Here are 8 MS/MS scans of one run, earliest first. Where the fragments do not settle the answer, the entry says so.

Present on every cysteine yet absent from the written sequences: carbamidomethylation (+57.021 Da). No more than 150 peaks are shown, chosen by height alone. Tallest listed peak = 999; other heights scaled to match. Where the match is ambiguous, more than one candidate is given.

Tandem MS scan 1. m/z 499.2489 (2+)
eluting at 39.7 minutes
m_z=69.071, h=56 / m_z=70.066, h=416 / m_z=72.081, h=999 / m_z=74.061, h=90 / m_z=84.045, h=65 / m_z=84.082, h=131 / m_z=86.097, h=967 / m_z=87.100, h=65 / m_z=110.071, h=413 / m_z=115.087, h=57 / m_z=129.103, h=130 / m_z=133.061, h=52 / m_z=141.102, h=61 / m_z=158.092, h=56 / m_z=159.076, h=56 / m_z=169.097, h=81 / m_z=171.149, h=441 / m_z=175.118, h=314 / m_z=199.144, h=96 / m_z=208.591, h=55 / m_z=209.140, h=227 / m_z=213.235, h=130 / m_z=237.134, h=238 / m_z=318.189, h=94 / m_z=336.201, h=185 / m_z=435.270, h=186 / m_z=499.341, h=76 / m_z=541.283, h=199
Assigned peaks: -
Sequence: unassigned
Observed mass: 996.483 Da

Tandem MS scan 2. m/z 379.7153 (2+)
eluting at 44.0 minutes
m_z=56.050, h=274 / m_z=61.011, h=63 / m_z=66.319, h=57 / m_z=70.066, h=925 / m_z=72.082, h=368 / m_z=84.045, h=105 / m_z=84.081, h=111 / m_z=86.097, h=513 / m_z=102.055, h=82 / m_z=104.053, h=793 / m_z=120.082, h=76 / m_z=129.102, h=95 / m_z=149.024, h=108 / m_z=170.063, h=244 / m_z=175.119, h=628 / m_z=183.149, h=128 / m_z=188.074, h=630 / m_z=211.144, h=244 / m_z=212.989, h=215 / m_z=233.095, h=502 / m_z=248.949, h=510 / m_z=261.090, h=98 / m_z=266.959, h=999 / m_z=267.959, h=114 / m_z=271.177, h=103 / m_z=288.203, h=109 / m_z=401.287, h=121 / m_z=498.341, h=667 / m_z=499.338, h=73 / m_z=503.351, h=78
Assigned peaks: -
Sequence: unassigned
Observed mass: 757.416 Da

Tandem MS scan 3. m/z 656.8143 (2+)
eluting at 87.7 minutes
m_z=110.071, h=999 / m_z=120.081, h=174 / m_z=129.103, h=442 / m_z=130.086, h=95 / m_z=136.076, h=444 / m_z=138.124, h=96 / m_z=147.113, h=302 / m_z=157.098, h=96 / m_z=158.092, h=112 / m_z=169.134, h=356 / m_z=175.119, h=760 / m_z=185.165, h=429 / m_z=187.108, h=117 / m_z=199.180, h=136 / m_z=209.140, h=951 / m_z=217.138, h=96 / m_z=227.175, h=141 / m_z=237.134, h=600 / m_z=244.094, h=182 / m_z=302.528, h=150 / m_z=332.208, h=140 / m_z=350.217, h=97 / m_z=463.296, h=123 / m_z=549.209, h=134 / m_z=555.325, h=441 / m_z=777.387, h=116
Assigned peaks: -
Sequence: unassigned
Observed mass: 1311.614 Da

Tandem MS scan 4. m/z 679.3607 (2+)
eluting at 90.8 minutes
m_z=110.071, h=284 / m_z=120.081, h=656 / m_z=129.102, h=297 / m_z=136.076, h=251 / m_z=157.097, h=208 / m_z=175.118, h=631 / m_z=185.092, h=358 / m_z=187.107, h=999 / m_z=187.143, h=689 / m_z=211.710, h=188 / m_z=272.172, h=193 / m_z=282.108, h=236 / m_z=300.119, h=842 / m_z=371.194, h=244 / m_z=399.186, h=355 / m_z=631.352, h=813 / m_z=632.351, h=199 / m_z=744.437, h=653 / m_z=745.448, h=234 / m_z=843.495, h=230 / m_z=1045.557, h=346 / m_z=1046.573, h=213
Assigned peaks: -
Sequence: unknown
Observed mass: 1356.707 Da

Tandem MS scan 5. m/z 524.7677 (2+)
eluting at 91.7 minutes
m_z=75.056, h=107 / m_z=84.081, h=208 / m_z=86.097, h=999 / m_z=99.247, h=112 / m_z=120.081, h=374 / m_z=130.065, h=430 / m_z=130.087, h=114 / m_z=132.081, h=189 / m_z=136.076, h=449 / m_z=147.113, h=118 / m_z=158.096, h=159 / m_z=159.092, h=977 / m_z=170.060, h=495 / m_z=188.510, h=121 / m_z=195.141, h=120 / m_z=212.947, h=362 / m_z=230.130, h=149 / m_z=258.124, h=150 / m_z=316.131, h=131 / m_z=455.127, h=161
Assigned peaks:
imm K-NH3: 84.081
y1-NH3: 130.087
y1: 147.113
imm W: 159.092
a2: 230.130
b2: 258.124
Sequence: WAVWEMVK
Match confidence: 0.30
Observed mass: 1047.521 Da

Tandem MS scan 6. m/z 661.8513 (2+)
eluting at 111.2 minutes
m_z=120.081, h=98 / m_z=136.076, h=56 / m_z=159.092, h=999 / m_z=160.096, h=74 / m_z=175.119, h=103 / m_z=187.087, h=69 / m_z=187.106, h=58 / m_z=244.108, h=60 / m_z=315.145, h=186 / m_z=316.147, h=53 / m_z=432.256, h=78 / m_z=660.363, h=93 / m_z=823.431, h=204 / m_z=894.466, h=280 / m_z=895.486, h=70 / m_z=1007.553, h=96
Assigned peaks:
imm Y: 136.076
imm W: 159.092
imm W M+1: 160.096
y1: 175.119
internal-GW: 244.108
b3: 315.145
b3 M+1: 316.147
y4: 432.256
y7: 823.431
y8: 894.466
y9: 1007.553
Sequence: AGWLAYVESLGR as its M+1 isotope
Match confidence: 0.90
Share of listed intensity explained: 85% | Observed mass: 1321.688 Da (M+1 peak)

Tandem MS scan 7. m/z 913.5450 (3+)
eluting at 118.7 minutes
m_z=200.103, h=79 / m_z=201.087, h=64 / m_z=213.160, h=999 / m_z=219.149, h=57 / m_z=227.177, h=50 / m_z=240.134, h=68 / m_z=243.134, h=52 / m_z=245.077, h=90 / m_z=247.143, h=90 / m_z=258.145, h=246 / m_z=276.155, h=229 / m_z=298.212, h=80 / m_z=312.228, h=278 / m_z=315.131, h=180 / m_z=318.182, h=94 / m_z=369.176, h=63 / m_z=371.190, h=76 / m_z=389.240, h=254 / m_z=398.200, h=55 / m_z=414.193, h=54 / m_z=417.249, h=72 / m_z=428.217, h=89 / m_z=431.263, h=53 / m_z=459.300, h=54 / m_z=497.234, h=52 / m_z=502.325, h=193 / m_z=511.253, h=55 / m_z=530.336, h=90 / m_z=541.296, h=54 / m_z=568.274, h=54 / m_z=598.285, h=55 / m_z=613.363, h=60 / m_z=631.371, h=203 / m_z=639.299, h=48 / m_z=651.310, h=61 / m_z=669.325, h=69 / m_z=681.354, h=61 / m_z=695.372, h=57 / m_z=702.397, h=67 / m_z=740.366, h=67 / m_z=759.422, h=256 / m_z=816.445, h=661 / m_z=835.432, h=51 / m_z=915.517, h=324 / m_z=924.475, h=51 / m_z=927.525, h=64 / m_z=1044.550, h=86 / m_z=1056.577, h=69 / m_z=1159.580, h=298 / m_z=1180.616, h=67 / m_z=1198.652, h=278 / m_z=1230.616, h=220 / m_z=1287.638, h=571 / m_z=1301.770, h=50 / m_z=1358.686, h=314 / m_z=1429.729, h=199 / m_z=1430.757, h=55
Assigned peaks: -
Sequence: not identified
Observed mass: 2737.613 Da
A peptide near this m/z would explain some peaks: VIVFATGPAAEAAIAAGADEVGGAELIEK [z=3] - b2 213.160, y2 276.155, b3 312.228, y3 389.240, b4 459.300, y4 502.325, b5 530.336, y5 631.371, y7 759.422, y8 816.445, y9 915.517, b10 927.525, y10 1044.550, b11 1056.577, y11 1159.580, b13 1198.652, y12 1230.616, y13 1287.638, y14 1358.686

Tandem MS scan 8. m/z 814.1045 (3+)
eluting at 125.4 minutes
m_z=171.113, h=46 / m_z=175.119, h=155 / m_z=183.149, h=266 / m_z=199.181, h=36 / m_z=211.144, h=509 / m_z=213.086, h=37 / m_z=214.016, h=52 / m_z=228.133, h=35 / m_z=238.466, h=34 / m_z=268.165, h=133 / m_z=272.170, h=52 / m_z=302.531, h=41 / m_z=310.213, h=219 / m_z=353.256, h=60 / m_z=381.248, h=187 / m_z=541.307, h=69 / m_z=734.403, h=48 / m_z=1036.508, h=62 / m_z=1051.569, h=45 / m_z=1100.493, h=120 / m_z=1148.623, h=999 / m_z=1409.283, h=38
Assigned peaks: -
Sequence: no reliable match
Observed mass: 2439.292 Da

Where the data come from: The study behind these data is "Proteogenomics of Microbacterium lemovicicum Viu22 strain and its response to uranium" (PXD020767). Sample: Microbacterium sp. LEw-1055. The digesting enzyme was trypsin. Spectra from Q Exactive HF.